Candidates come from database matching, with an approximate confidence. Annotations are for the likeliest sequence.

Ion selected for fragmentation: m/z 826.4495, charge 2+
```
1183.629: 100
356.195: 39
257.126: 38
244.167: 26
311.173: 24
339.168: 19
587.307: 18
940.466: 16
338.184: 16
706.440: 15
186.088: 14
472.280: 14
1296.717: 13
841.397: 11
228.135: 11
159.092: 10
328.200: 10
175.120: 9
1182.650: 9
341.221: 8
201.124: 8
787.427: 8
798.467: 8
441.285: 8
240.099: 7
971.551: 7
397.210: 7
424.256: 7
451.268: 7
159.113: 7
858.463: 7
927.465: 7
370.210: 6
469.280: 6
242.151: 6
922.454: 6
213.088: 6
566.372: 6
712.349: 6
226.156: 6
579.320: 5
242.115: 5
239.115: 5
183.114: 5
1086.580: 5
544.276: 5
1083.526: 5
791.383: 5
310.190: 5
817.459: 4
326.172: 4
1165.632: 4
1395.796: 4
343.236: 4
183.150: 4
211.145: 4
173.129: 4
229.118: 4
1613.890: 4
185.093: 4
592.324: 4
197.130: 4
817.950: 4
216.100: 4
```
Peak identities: y2 +PK at 244.167, y3 +V at 343.236, y4 +E at 472.280, y5 +D at 587.307, y7 +SL at 787.427, y8 +A at 858.463, y9 +I at 971.551, y10 +D at 1086.580, y11 +P at 1183.629, y11^2+ at 592.324, y12 +I at 1296.717, y13 +V at 1395.796, b2 +QG at 186.088, b3 +A at 257.126, b4 +V at 356.195, b5 +I at 469.280, y2-H2O at 226.156, y11-H2O at 1165.632, b3-H2O at 239.115, b3-NH3 at 240.099, b4-H2O at 338.184, b4-NH3 at 339.168, b5-H2O at 451.268, a4 at 328.200, a5 at 441.285, precursor-H2O^2+ at 817.459, precursor-NH3^2+ at 817.950, internal-SL-CO at 173.129, internal-SL-H2O at 183.114, internal-IP-CO at 183.150, internal-PD-CO at 185.093, internal-VP at 197.130, internal-SL at 201.124, internal-IP at 211.145, internal-PD at 213.088, internal-GAV at 228.135, internal-DI at 229.118, internal-IPD at 326.172, internal-GAVI at 341.221, internal-PDIA at 397.210
Possible sequences: {"QGAVIPDIASLDEVPK": "almost certain"}
Modifications: none | Chemical formula: C73H122N18O25 | Calculated mass: 1650.8829 Da | Error: +1.0 ppm | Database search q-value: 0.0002 | Order not fixed by the main ion series: Q1-G2, S10-L11, P15-K16

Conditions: Enzyme used for proteolysis: trypsin. Peptides were fragmented with HCD and the spectra were recorded on Orbitrap Fusion.